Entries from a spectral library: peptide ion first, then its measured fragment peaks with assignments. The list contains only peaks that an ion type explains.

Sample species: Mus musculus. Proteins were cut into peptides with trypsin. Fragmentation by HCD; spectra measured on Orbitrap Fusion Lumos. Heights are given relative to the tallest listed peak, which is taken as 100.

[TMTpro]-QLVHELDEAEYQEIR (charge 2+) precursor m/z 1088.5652
175.12 20 y1
288.20 38 y2
305.21 14 whole tag
405.28 15 a1
433.27 100 b1
518.36 24 a2
546.36 51 b2
617.43 18 a3
645.43 60 b3
708.37 30 y5
734.88 15 b10++
782.48 23 b4
908.45 22 y7
911.53 13 b5
1037.49 77 y8
1080.05 9 precursor-NH3++
1139.63 11 b7
1152.51 21 y9
1265.60 37 y10
1394.64 20 y11
1531.70 54 y12
1630.77 17 y13
1743.84 18 y14
Est. probability: 99%

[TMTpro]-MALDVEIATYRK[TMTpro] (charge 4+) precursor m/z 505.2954
102.06 4 imm(E)
187.11 17 int(DV-CO)
201.12 5 int(LD-CO)
215.10 5 int(DV)
229.12 14 int(LD)
305.21 10 whole tag
385.75 4 y3++
408.26 9 a1
436.25 45 b1
451.32 9 y1
471.79 39 y5++
479.30 7 a2
507.29 100 b2
528.33 62 y6++
583.85 9 y7-H2O++
590.39 4 y2-NH3
592.85 84 y7++
620.38 23 b3
642.39 26 y8++
699.90 33 y9++
735.40 100 b4
834.47 8 b5
854.50 4 y4-NH3
963.52 9 b6
Est. probability: 99%

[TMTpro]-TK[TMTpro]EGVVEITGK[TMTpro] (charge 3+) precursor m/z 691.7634
305.21 24 whole tag
406.26 8 b1
451.32 37 y1
484.31 16 b3++
508.34 44 y2
512.82 23 b4++
562.35 53 b5++
609.39 66 y3
611.89 38 b6++
676.41 100 b7++
685.76 8 precursor-H2O+++
722.47 31 y4
732.95 31 b8++
783.48 12 b9++
851.52 33 y5
950.58 30 y6
1106.68 11 y8
1123.70 11 b5
1235.72 8 y9
1351.81 11 b7
Est. probability: 99%